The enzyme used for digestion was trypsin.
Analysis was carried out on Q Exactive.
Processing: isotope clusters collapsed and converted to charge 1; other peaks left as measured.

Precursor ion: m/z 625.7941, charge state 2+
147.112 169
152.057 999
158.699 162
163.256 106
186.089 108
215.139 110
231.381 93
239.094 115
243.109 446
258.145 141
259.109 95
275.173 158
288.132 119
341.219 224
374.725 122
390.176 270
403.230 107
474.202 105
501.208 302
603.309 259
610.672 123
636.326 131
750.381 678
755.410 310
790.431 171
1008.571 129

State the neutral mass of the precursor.
1249.574 Da [(m/z − 1.00728) × 2].

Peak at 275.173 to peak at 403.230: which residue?
Gap: 128.057 | Match: glutamine (Q) | Residue mass: 128.059

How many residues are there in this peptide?
11 residues.

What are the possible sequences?
[Gln->pyro-Glu]-QFGGQFAEQQK
Conf.: firm
Competing matches: none in contention

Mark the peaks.
y1 147.112 | y2 275.173 | y3 403.230 | y5 603.309 | y6 750.381 | b2 259.109 | b5 501.208 | y2-17 258.145 | a3 288.132 | internal GGQ 243.109 | internal FGGQ 390.176